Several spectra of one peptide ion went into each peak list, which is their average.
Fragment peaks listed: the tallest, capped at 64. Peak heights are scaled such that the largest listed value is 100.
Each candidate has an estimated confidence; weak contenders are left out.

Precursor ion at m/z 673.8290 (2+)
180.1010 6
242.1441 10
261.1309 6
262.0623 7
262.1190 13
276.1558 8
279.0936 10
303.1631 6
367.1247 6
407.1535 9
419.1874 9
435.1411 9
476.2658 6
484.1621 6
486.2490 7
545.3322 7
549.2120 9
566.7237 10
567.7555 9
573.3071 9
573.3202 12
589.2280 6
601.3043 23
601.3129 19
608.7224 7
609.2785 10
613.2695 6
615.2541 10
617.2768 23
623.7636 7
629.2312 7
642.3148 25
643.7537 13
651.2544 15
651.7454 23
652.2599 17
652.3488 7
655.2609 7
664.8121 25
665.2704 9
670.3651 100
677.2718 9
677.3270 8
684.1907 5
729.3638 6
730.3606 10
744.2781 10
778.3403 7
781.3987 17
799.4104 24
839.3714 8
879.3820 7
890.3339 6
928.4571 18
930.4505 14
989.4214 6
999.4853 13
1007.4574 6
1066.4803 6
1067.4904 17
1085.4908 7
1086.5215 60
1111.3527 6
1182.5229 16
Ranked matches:
1. IM[+15.9949]SAEEPPEVTK | confident
Modified residues: oxidation on M2
Chemical formula: C57H95N13O22S
Monoisotopic mass: 1345.6435 Da
Organism: Zea mays
Stretches of unproven order: E9-K12
What each peak is: 670.3651 = y6; 1086.5215 = y10; 664.8121 = precursor-H2O++; 799.4104 = y7; 617.2768 = y11++; 928.4571 = y8; 781.3987 = y7-H2O; 1182.5229 = b11-H2O; 999.4853 = y9; 573.3202 = y5; 419.1874 = b4; 677.2718 = b6; 652.3488 = y6-H2O; 261.1309 = b2; 613.2695 = b6-CH4SO; 476.2658 = y4

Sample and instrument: Organism: Zea mays. The technique used to fragment the peptides was CID.